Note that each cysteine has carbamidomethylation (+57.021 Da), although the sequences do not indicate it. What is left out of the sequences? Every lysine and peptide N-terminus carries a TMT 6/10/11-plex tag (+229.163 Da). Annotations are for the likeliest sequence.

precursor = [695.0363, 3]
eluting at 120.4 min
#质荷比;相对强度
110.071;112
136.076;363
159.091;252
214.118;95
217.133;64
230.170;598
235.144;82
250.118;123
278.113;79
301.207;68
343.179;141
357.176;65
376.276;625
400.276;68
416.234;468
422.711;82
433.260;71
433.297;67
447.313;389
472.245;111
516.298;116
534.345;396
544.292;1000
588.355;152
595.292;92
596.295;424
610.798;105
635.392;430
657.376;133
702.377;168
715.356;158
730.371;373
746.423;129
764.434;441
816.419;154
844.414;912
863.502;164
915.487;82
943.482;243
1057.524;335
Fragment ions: 376.276 y1 +K, 447.313 y2 +A, 534.345 y3 +S, 635.392 y4 +T, 764.434 y5 +E, 863.502 y6 +V, 301.207 b1 +A, 416.234 b2 +D, 544.292 b3 +Q, 730.371 b4 +W, 844.414 b5 +N, 943.482 b6 +V, 1057.524 b7 +N, 746.423 y5-H2O, 516.298 a3, 702.377 a4, 816.419 a5, 915.487 a6, 214.118 internal NV, 250.118 internal NY-CO, 278.113 internal NY, 136.076 Y immonium, 159.091 W immonium, 230.170 intact tag
Ranked matches:
1) ADQWNVNYVETSAK	99%
Modified residues: only the fixed ones
Theoretical neutral mass: 2082.0788 Da
Mass error: +4.0 ppm
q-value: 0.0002
Organism: Sus scrofa
Precursor neutral mass: 2082.087 Da
Residues whose order the peaks leave open: none

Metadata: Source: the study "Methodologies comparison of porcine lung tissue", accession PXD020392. Sample organism: Sus scrofa domesticus. Recorded for this sample: material: lung tissue; tmt mix: control and hydrogen sulfide inhalation lung samples; fraction: fraction 4. enzyme=trypsin. Run on Orbitrap Fusion Lumos, fragmented with HCD.